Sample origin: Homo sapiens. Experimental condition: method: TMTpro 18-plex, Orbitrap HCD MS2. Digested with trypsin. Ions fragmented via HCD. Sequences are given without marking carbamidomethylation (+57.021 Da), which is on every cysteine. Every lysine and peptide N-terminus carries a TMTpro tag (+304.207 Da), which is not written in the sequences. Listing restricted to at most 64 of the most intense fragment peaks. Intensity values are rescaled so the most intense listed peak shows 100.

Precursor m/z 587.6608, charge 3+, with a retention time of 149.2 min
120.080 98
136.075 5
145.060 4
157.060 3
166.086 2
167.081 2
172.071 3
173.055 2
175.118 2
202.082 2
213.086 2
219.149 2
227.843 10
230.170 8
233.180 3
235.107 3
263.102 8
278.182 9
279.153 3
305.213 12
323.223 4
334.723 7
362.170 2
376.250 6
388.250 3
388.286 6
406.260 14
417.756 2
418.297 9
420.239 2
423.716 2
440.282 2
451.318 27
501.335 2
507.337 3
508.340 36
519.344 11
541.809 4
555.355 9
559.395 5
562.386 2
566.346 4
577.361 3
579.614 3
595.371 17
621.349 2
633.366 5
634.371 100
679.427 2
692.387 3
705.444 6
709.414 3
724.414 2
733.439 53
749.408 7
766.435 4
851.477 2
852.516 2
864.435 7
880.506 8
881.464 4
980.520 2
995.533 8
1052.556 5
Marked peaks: 451.318 (y(1) +K); 508.340 (y(2) +G); 595.371 (y(3) +S); 709.414 (y(4) +N); 766.435 (y(5) +G); 881.464 (y(6) +D); 406.260 (b(1) +T); 519.344 (b(2) +I); 634.371 (b(3) +D); 733.439 (b(4) +V); 880.506 (b(5) +F); 995.533 (b(6) +D); 1052.556 (b(7) +G); 577.361 (y(3)-H2O); 692.387 (y(4)-NH3); 749.408 (y(5)-NH3); 864.435 (y(6)-NH3); 501.335 (b(2)-H2O); 705.444 (a(4)); 852.516 (a(5)); 145.060 (internal-SG); 172.071 (internal-GN); 173.055 (internal-DG); 202.082 (internal-NS); 235.107 (internal-FD-CO); 263.102 (internal-FD); 362.170 (internal-DVF); 120.080 (immonium F); 305.213 (tag ion)
Best candidate: TIDVFDGNSGK
Est. probability: 99%
Other candidates: none
Modified residues: only the fixed ones
Formula: C65[13C]14H127N15[15N]4O25
Theoretical neutral mass: 1759.9602 Da
Error: +0.2 ppm
Bonds covered: 10 of 10
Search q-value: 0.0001
Organism: Homo sapiens